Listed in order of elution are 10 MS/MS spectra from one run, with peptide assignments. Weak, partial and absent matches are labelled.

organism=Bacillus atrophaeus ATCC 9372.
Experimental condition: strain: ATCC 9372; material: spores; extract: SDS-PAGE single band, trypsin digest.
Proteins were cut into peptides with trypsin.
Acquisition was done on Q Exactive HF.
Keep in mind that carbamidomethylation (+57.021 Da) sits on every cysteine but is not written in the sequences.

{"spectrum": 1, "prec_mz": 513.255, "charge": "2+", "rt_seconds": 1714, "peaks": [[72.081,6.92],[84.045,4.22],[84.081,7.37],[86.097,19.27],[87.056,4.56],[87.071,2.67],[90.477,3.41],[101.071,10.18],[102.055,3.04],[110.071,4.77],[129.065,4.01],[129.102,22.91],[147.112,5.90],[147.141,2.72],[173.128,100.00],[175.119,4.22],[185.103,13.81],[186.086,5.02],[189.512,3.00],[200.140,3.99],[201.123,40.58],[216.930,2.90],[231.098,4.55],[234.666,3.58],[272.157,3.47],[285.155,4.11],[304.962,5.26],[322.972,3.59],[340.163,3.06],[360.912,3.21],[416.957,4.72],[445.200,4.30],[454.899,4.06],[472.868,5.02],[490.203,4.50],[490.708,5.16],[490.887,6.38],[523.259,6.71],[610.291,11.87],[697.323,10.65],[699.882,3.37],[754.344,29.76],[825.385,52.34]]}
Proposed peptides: {"SLAGSSYNAR": "99%"}
Bonds covered: 6 of 9
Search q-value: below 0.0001
Observed mass: 1024.495 Da
Residues the ladder does not order: S1-L2, Y7-A9
Matched peaks:
m/z 86.097: immonium L/I
m/z 87.056: immonium N
m/z 101.071: internal-AG-CO
m/z 129.065: internal-AG
m/z 173.128: a2
m/z 175.119: y1
m/z 186.086: internal-NA
m/z 201.123: b2
m/z 272.157: b3
m/z 340.163: y6-H2O^2
m/z 523.259: y4
m/z 610.291: y5
m/z 697.323: y6
m/z 754.344: y7
m/z 825.385: y8

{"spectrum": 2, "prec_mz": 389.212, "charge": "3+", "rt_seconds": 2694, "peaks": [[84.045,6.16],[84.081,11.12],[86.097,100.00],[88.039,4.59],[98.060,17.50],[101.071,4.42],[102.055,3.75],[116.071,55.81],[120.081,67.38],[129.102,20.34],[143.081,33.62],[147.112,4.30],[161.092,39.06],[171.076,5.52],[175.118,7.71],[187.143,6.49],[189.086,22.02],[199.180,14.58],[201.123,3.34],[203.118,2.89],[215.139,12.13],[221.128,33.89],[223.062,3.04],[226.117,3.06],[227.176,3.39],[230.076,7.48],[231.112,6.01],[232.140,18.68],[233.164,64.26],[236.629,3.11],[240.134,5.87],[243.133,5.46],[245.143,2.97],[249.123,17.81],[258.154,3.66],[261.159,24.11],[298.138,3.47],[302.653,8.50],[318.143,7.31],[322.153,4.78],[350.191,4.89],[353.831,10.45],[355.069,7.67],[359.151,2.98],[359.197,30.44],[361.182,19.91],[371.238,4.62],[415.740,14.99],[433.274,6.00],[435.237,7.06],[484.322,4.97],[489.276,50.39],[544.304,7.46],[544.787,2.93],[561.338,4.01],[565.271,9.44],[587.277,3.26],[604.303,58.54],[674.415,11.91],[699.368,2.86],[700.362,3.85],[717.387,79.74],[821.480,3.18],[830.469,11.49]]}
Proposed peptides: {"STFIIDKEGR": "99%"}
Bonds covered: 8 of 9
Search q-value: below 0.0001
Observed mass: 1164.614 Da
Residues the ladder does not order: S1-T2
Matched peaks:
m/z 84.045: immonium E-H2O
m/z 84.081: immonium K-NH3
m/z 86.097: immonium L/I
m/z 88.039: immonium D
m/z 102.055: immonium E
m/z 120.081: immonium F
m/z 161.092: a2
m/z 171.076: b2-H2O
m/z 175.118: y1
m/z 189.086: b2
m/z 199.180: internal-II-CO
m/z 221.128: internal-TF-CO
m/z 227.176: internal-II
m/z 231.112: internal-TF-H2O
m/z 232.140: y2
m/z 233.164: internal-FI-CO
m/z 236.629: y4-NH3^2
m/z 245.143: y4^2
m/z 249.123: internal-TF
m/z 261.159: internal-FI
m/z 302.653: y5^2
m/z 318.143: b3-H2O
m/z 350.191: y6-H2O^2
m/z 359.197: y6^2
m/z 361.182: y3
m/z 415.740: y7^2
m/z 489.276: y4
m/z 587.277: y5-NH3
m/z 604.303: y5
m/z 700.362: y6-NH3
m/z 717.387: y6
m/z 830.469: y7
Likely co-fragmented peptide: LETFLQGTKK, 3+, precursor 388.89. Ions: y1 147.112, b2 243.133, y4 433.274, y5 561.338, y6 674.415, y7 821.480

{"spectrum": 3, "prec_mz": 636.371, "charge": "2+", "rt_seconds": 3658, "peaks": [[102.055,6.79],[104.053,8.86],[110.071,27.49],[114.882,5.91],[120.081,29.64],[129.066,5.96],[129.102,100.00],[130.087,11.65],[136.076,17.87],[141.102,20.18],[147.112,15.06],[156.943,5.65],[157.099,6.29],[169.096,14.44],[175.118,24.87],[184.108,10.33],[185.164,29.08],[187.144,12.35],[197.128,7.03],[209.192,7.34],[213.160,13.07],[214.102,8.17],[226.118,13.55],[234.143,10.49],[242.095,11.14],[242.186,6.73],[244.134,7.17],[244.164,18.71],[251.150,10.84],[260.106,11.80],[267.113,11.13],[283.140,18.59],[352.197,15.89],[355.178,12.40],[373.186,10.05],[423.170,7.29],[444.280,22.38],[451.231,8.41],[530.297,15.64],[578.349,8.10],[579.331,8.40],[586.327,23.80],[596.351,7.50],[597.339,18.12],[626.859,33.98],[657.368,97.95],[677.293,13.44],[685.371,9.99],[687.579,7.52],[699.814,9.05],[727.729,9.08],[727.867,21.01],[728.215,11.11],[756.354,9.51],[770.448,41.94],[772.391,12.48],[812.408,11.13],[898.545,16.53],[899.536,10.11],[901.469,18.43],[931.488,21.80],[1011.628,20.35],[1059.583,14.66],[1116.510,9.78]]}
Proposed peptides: {"QMLKLPNGTIR selected as M+1": "90%", "IVKDMQLPLSK": "10%"}
Bonds covered: 5 of 10
Observed mass: 1270.727 Da (M+1 peak)
Residues the ladder does not order: Q1-M2, P6-I10
Matched peaks (best match):
m/z 104.053: immonium M
m/z 175.118: y1
m/z 242.095: b2-H2O
m/z 260.106: b2
m/z 355.178: b3-H2O
m/z 373.186: b3
m/z 597.339: b5-NH3
m/z 626.859: p-H2O^2
m/z 657.368: y6
m/z 770.448: y7
m/z 898.545: y8
m/z 1011.628: y9

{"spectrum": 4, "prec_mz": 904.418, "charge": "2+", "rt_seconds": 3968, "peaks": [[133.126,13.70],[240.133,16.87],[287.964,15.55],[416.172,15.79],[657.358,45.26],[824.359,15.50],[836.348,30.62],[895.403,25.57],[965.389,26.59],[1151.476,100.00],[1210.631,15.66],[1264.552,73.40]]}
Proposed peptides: {"TGGAEKLWESEEAMNR": "90%"}
Bonds covered: 5 of 15
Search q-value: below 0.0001
Observed mass: 1806.821 Da
Residues the ladder does not order: T1-E5, S10-R16
Matched peaks:
m/z 416.172: b5
m/z 657.358: b7
m/z 836.348: y7
m/z 895.403: p-H2O^2
m/z 965.389: y8
m/z 1151.476: y9
m/z 1264.552: y10

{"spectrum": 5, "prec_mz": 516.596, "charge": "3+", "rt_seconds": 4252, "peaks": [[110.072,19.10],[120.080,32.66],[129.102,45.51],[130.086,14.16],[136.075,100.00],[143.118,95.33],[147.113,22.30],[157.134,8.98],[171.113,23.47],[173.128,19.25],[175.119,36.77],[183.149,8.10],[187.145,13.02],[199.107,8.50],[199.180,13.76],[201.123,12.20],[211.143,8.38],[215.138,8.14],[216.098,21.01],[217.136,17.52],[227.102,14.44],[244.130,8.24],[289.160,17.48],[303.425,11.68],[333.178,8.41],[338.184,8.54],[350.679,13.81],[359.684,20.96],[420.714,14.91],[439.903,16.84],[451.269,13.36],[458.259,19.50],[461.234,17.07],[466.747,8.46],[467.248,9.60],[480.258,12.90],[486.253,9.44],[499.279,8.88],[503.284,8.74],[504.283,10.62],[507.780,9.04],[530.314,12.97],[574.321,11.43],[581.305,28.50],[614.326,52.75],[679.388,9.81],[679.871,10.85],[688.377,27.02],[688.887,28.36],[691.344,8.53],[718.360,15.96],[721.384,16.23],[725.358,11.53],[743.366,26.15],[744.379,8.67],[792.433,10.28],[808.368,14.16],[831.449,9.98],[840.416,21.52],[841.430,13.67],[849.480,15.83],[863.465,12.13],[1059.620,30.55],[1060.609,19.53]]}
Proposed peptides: {"KDTIYSPEYLYR": "99%"}
Bonds covered: 8 of 11
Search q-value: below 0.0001
Observed mass: 1546.766 Da
Residues the ladder does not order: K1-D2, T3-I4, Y5-S6
Matched peaks:
m/z 136.075: immonium Y
m/z 175.119: y1
m/z 227.102: b2-NH3
m/z 244.130: b2
m/z 338.184: y2
m/z 420.714: y6^2
m/z 451.269: y3
m/z 458.259: b4
m/z 461.234: internal-IYSP
m/z 614.326: y4
m/z 725.358: y5-H2O
m/z 743.366: y5
m/z 840.416: y6

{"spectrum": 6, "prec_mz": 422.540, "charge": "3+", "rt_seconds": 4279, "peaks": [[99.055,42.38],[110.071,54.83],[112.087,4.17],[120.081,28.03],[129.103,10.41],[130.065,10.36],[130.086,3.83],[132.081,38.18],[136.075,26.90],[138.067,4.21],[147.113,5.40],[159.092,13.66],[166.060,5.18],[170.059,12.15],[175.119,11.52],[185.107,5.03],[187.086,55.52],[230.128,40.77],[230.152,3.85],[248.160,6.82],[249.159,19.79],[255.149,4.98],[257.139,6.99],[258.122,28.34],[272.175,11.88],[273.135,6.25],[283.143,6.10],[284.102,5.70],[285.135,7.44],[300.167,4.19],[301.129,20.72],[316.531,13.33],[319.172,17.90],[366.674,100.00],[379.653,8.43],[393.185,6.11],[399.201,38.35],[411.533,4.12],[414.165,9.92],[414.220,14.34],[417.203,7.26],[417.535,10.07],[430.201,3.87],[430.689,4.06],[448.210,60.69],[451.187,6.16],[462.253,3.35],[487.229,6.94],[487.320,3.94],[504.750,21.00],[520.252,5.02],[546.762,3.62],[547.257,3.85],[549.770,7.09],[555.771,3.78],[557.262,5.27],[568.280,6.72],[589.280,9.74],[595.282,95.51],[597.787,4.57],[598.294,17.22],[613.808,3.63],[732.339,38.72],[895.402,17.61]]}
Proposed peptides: {"AWLYHFESGR": "99%"}
Bonds covered: 8 of 9
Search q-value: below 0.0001
Observed mass: 1264.598 Da
Residues the ladder does not order: S8-G9
Matched peaks:
m/z 110.071: immonium H
m/z 112.087: immonium R-NH3
m/z 120.081: immonium F
m/z 136.075: immonium Y
m/z 159.092: immonium W
m/z 175.119: y1
m/z 230.128: a2
m/z 257.139: internal-HF-CO
m/z 258.122: b2
m/z 272.175: internal-WL-CO
m/z 273.135: internal-YH-CO
m/z 285.135: internal-HF
m/z 300.167: internal-WL
m/z 301.129: internal-YH
m/z 319.172: y3
m/z 366.674: y6^2
m/z 430.201: y4-H2O
m/z 448.210: y4
m/z 504.750: y8^2
m/z 595.282: y5
m/z 597.787: y9^2
m/z 732.339: y6
m/z 895.402: y7

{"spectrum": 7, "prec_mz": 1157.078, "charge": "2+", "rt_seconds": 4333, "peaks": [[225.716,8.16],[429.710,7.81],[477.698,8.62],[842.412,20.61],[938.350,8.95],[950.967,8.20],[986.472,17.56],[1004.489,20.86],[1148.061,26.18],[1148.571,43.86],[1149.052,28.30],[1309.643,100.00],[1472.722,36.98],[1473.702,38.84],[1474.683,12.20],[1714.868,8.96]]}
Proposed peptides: {"ENGLGELKYPLAADTNHEVSR": "60%", "none of these": "40%"}
Observed mass: 2312.141 Da
Matched peaks:
m/z 842.412: y7
m/z 1004.489: b9
m/z 1148.061: p-H2O^2
m/z 1148.571: p-NH3^2
m/z 1309.643: y12
m/z 1472.722: y13

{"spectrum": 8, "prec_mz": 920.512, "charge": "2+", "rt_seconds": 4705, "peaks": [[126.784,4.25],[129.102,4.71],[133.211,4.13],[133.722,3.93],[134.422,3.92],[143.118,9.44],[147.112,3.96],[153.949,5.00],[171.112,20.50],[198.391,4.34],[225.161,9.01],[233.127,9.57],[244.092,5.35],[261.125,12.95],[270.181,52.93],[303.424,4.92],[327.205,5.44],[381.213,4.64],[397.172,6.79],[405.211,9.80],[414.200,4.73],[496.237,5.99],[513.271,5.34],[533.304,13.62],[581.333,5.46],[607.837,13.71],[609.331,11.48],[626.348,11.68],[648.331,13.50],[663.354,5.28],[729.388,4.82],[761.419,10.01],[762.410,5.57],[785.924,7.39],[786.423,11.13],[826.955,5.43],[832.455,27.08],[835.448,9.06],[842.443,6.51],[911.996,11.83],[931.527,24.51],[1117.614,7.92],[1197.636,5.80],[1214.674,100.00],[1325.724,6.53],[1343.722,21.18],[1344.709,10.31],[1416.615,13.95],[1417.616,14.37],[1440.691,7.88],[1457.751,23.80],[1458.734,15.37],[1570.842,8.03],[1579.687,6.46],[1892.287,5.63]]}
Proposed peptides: {"GIVLNEPSVVALDKNSGK": "99%"}
Bonds covered: 13 of 17
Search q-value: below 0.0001
Observed mass: 1839.009 Da
Residues the ladder does not order: G1-I2, S8-V9, N15-G17
Matched peaks:
m/z 129.102: y1-H2O
m/z 143.118: a2
m/z 147.112: y1
m/z 171.112: b2
m/z 244.092: internal-NE
m/z 270.181: b3
m/z 327.205: internal-VLN
m/z 405.211: y4
m/z 533.304: y5
m/z 607.837: y12^2
m/z 609.331: b6-NH3
m/z 626.348: b6
m/z 648.331: y6
m/z 663.354: y13-H2O^2
m/z 729.388: y14^2
m/z 761.419: y7
m/z 785.924: y15^2
m/z 786.423: y15^2 isotope
m/z 826.955: y16-NH3^2
m/z 832.455: y8
m/z 835.448: y16^2
m/z 911.996: p-NH3^2
m/z 931.527: y9
m/z 1117.614: y11
m/z 1197.636: y12-NH3
m/z 1214.674: y12
m/z 1325.724: y13-H2O
m/z 1343.722: y13
m/z 1457.751: y14
m/z 1570.842: y15

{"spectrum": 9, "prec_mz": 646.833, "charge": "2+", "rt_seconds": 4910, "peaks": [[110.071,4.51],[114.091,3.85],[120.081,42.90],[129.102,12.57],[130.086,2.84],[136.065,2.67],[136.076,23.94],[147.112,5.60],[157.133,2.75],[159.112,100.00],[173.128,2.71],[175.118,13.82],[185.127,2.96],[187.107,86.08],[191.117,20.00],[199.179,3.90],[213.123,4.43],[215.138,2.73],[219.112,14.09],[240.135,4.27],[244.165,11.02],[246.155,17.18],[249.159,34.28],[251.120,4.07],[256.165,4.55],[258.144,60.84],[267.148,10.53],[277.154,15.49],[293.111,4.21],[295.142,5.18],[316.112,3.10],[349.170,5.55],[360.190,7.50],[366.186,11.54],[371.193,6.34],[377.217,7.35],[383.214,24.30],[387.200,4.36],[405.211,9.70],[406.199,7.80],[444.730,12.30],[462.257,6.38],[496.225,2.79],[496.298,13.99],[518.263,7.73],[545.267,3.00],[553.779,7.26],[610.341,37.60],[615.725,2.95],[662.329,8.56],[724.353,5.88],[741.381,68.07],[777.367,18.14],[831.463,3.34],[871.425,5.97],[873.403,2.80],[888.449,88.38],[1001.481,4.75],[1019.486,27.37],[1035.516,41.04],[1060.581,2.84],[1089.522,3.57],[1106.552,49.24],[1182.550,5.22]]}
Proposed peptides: {"SVAFFMNIHAR": "99%"}
Bonds covered: 9 of 10
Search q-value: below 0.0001
Observed mass: 1291.651 Da
Residues the ladder does not order: S1-V2
Matched peaks:
m/z 110.071: immonium H
m/z 120.081: immonium F
m/z 159.112: a2
m/z 175.118: y1
m/z 187.107: b2
m/z 191.117: internal-AF-CO
m/z 219.112: internal-AF
m/z 240.135: b3-H2O
m/z 246.155: y2
m/z 258.144: b3
m/z 267.148: internal-FF-CO
m/z 295.142: internal-FF
m/z 366.186: y3-NH3
m/z 371.193: y6^2
m/z 377.217: a4
m/z 383.214: y3
m/z 387.200: b4-H2O
m/z 405.211: b4
m/z 444.730: y7^2
m/z 496.298: y4
m/z 518.263: y8^2
m/z 545.267: y9-NH3^2
m/z 553.779: y9^2
m/z 610.341: y5
m/z 724.353: y6-NH3
m/z 741.381: y6
m/z 871.425: y7-NH3
m/z 888.449: y7
m/z 1035.516: y8
m/z 1089.522: y9-NH3
m/z 1106.552: y9

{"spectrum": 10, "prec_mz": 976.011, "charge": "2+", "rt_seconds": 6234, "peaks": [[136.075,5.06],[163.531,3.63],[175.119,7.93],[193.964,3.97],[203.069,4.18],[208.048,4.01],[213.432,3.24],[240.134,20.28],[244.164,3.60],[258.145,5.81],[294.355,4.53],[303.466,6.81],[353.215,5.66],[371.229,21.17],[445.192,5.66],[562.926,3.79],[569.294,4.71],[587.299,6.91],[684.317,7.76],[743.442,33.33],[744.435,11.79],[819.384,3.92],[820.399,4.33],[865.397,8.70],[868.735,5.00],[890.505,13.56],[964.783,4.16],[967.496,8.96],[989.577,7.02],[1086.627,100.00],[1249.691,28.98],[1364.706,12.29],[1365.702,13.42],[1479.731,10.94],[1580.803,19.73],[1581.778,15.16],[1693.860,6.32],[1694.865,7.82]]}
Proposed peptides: {"EKLTDDYPVFPISAVTR": "99%"}
Bonds covered: 10 of 16
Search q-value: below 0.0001
Observed mass: 1950.007 Da
Residues the ladder does not order: E1-K2, P11-T16
Matched peaks:
m/z 136.075: immonium Y
m/z 175.119: y1
m/z 240.134: b2-H2O
m/z 258.145: b2
m/z 353.215: b3-H2O
m/z 371.229: b3
m/z 445.192: internal-LTDD
m/z 569.294: b5-H2O
m/z 587.299: b5
m/z 684.317: b6-H2O
m/z 743.442: y7
m/z 865.397: b7
m/z 890.505: y8
m/z 967.496: p-NH3^2
m/z 989.577: y9
m/z 1086.627: y10
m/z 1249.691: y11
m/z 1364.706: y12
m/z 1365.702: y12 isotope
m/z 1479.731: y13
m/z 1580.803: y14
m/z 1693.860: y15
m/z 1694.865: y15 isotope